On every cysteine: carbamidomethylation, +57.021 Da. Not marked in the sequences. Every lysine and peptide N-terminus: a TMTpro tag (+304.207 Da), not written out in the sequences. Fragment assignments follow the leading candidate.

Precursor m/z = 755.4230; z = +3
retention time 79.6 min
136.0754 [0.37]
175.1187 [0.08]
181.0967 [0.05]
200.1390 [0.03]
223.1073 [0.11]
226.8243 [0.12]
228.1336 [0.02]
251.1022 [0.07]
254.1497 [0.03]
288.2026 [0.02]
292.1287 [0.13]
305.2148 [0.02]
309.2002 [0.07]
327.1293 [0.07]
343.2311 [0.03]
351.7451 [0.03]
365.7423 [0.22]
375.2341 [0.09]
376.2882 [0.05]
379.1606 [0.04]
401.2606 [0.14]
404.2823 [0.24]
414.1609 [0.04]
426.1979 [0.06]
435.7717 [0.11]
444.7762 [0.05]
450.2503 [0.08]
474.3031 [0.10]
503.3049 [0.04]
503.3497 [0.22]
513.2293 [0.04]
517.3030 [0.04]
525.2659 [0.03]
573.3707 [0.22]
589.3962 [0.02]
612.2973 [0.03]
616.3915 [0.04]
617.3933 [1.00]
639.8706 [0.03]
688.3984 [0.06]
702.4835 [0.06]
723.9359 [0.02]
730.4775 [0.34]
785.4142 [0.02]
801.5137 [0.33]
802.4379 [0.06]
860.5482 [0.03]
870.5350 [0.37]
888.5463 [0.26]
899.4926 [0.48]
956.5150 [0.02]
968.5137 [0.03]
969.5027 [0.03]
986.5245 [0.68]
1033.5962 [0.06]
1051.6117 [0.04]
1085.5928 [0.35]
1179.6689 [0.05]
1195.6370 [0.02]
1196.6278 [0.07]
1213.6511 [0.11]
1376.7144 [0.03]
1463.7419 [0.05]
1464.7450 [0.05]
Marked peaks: 175.1187: y1+, 288.2026: y2+, 375.2341: y3+, 474.3031: y4+, 573.3707: y5+, 688.3984: y6+, 802.4379: y7+, 899.4926: y8+, 450.2503: y8++, 986.5245: y9+, 1085.5928: y10+, 1213.6511: y11+, 1376.7144: y12+, 1463.7419: y13+, 404.2823: b1+, 503.3497: b2+, 617.3933: b3+, 730.4775: b4+, 801.5137: b5+, 888.5463: b6+, 1051.6117: b7+, 1179.6689: b8+, 785.4142: y7-NH3+, 968.5137: y9-H2O+, 969.5027: y9-NH3+, 1195.6370: y11-H2O+, 1196.6278: y11-NH3+, 870.5350: b6-H2O+, 1033.5962: b7-H2O+, 376.2882: a1+, 589.3962: a3+, 702.4835: a4+, 860.5482: a6+, 200.1390: int(NI-CO), 223.1073: int(SY-CO), 228.1336: int(NI), 251.1022: int(SY), 292.1287: int(YQ), 327.1293: int(PND), 379.1606: int(SYQ), 414.1609: int(SPND), 426.1979: int(PNDV), 525.2659: int(PNDVV), 612.2973: int(PNDVVS), 136.0754: imm Y, 305.2148: cleaved tag, 1464.7450: y13+ 13C
Likeliest peptide: VVNIASYQVSPNDVVSIR
Probability correct: 0.99
Modified residues: only the fixed ones
Theoretical neutral mass: 2263.2497 Da
Error: -1.1 ppm
Explained intensity: 86%
Observed mass: 2263.247 Da
Order not shown by the fragments: none

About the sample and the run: For digestion, trypsin was used. The mass spectrometer used for acquisition was Orbitrap Fusion Lumos.